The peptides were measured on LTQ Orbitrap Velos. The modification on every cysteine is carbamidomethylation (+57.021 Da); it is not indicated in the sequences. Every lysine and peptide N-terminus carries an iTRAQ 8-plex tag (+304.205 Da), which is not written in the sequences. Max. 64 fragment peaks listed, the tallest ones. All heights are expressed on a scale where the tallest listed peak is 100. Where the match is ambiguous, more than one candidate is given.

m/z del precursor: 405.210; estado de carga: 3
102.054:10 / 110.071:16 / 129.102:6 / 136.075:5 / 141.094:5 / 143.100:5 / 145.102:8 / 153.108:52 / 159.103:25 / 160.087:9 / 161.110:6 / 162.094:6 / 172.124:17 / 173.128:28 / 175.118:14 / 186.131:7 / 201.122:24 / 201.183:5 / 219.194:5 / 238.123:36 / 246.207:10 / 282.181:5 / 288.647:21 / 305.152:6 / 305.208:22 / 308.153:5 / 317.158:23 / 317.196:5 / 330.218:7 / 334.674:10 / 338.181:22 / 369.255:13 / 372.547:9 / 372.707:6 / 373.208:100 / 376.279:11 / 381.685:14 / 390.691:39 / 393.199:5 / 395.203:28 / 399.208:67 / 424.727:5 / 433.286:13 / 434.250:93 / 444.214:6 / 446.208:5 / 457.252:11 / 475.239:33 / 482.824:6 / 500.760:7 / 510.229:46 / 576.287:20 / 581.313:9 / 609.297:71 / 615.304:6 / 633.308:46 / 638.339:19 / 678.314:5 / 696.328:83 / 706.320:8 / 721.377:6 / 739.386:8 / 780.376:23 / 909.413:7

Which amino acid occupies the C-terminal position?
R (arginine).

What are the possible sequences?
EFGTHYR
Confidence: very high, 99%
Lower-ranked matches: none in contention

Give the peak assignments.
175.118	y1
338.181	y2
475.239	y3
238.123	y3 2+
576.287	y4
288.647	y4 2+
633.308	y5
317.158	y5 2+
780.376	y6
390.691	y6 2+
434.250	b1
638.339	b3
739.386	b4
308.153	y5-H2O 2+
381.685	y6-H2O 2+
721.377	b4-H2O
399.208	parent-H2O 3+
102.054	immonium E
110.071	immonium H
136.075	immonium Y
305.208	whole tag

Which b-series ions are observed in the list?
b1, b3 and b4.

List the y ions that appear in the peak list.
y1, y2, y3, y4, y5 and y6.